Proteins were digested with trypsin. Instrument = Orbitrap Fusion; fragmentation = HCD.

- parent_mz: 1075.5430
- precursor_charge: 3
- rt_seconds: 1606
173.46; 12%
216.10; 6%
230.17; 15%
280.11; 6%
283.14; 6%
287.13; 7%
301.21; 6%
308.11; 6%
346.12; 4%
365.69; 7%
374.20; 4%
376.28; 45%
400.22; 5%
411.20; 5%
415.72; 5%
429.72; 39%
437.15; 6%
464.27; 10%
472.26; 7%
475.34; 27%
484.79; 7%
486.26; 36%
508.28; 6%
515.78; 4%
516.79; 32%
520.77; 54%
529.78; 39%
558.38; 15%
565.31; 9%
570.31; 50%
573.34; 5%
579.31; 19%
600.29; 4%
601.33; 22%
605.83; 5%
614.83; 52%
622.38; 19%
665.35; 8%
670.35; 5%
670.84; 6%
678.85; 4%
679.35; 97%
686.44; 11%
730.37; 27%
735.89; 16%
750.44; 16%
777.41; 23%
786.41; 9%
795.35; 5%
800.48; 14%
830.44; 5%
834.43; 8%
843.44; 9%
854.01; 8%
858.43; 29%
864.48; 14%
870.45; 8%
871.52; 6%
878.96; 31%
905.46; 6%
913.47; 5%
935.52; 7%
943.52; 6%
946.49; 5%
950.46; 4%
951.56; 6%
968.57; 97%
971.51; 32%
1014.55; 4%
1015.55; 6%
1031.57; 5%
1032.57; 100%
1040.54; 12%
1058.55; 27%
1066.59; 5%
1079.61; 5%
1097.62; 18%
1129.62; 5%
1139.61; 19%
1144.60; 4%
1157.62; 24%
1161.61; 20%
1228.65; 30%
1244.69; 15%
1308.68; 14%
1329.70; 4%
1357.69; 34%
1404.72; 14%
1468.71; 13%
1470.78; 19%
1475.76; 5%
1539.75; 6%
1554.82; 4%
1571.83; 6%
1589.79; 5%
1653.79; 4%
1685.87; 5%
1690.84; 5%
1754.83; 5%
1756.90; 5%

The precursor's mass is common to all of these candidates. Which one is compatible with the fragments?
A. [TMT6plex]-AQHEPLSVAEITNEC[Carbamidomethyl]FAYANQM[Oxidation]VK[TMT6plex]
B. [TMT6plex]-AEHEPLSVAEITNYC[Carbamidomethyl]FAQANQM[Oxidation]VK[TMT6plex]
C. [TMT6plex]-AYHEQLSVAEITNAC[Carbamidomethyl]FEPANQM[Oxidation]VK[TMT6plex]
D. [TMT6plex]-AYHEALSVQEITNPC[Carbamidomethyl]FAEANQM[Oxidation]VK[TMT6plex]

[TMT6plex]-AYHEQLSVAEITNAC[Carbamidomethyl]FEPANQM[Oxidation]VK[TMT6plex], candidate C.

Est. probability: 0.99
Identified fragments: int TN (216.10), tag ion (230.17), int C[Carbamidomethyl]F-CO (280.11), int PAN (283.14), int TNA (287.13), b1 (301.21), int C[Carbamidomethyl]F (308.11), int NAC[Carbamidomethyl] (346.12), b4++ (365.69), y1 (376.28), int ITNA (400.22), int PANQ (411.20), b5++ (429.72), int C[Carbamidomethyl]FE (437.15), b2 (464.27), y2 (475.34), y7-CH4SO++ (484.79), b6++ (486.26), y7-NH3++ (508.28), y7++ (516.79), b7-H2O++ (520.77), b7++ (529.78), y3-CH4SO (558.38), b8-H2O++ (570.31), a3 (573.34), b8++ (579.31), b3 (601.33), b9-H2O++ (605.83), b9++ (614.83), y3 (622.38), b10-H2O++ (670.35), b10-NH3++ (670.84), b10++ (679.35), y4-CH4SO (686.44), b4 (730.37), b11++ (735.89), y4 (750.44), b12-H2O++ (777.41), b12++ (786.41), y5-CH4SO (800.48), a5 (830.44), b13-H2O++ (834.43), b13++ (843.44), b5 (858.43), y5 (864.48), b14-NH3++ (870.45), y6-CH4SO (871.52), b14++ (878.96), y6 (935.52), a6 (943.52), b15-NH3++ (950.46), y7-CH4SO (968.57), b6 (971.51), y7-NH3 (1015.55), y7 (1032.57), b7-H2O (1040.54), b7 (1058.55), y8-CH4SO (1097.62), a8 (1129.62), b8-H2O (1139.61), b8 (1157.62), y8 (1161.61), b9 (1228.65), y9-CH4SO (1244.69), y9 (1308.68), a10 (1329.70), b10 (1357.69), y10-CH4SO (1404.72), y10 (1468.71), b11 (1470.78), y11 (1539.75), b12 (1571.83), y12-CH4SO (1589.79), y12 (1653.79), b13 (1685.87), y13-CH4SO (1690.84), y13 (1754.83), b14 (1756.90)